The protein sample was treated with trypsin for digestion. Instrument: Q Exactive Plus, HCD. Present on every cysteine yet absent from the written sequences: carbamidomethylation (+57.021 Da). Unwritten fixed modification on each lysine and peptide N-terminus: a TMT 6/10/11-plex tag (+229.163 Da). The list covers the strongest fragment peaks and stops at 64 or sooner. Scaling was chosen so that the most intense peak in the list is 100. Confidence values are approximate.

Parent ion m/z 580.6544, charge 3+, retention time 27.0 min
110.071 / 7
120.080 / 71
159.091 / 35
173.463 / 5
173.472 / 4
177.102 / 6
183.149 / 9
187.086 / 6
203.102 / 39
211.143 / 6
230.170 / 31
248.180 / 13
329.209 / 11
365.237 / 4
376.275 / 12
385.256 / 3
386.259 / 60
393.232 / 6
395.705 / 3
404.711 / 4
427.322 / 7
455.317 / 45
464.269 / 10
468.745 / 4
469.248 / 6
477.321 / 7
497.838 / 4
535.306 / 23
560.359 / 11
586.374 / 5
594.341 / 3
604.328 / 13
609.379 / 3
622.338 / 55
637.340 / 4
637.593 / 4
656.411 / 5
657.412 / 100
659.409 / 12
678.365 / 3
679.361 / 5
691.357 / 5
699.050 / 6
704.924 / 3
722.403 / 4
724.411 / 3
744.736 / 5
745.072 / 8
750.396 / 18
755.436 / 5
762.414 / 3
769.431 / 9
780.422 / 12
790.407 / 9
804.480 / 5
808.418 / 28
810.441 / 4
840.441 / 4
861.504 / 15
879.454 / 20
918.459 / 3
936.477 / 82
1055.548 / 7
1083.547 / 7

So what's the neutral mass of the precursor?
1738.941 Da, i.e. (m/z − 1.00728) × 3.

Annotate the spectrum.
203.10 -> y2 +PS; 560.36 -> y3 +K; 657.41 -> y4 +P; 329.21 -> y4^2; 804.48 -> y5 +F; 861.50 -> y6 +G; 393.23 -> b1 +Y; 464.27 -> b2 +A; 535.31 -> b3 +A; 622.34 -> b4 +S; 808.42 -> b5 +W; 879.45 -> b6 +A; 936.48 -> b7 +G; 1083.55 -> b8 +F; 769.43 -> b10^2 +PK; 604.33 -> b4-18; 790.41 -> b5-18; 918.46 -> b7-18; 365.24 -> a1; 594.34 -> a4; 780.42 -> a5; 1055.55 -> a8; 427.32 -> int(PK-28); 455.32 -> int(PK); 659.41 -> int(GFPK); 120.08 -> imm F; 159.09 -> imm W; 230.17 -> cleaved tag

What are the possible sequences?
1. YAASWAGFPKPS (confidence 99%)

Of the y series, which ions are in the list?
y2, y3, y4, y5 and y6.